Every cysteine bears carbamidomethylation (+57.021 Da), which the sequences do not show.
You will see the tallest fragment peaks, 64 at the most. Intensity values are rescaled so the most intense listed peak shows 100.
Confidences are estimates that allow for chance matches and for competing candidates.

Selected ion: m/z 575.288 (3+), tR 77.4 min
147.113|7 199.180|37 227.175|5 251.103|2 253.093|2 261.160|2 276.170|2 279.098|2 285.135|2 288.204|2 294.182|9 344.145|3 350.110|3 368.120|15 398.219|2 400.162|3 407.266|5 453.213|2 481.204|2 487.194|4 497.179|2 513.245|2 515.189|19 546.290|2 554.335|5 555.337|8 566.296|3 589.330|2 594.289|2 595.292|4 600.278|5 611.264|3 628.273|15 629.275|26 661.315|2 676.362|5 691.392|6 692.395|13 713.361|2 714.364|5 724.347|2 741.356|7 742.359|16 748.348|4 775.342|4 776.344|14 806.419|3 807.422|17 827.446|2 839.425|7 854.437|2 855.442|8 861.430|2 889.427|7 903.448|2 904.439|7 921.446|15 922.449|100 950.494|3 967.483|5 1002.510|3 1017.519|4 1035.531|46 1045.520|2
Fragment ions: 288.204 y2 +IR, 589.330 y5 +TAE, 676.362 y6 +S, 839.425 y7 +Y, 967.483 y8 +Q, 344.145 b3 +DDL
Rank 1: DDLVGGTVQYSTAEIR, probability 0.90
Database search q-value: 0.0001 | Observed mass: 1722.842 Da | Order not shown by the fragments: D1-L3, V4-V8, T12-E14, I15-R16

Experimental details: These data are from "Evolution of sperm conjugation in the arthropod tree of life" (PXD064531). The sample: organism: Cuerna striata; material: spermatostyles (pooled from several males); extract: SDS-PAGE gel slice, in-gel tryptic digest; fraction: gel slice 2. Proteolytic enzyme: trypsin. The instrument used was Orbitrap Fusion Lumos.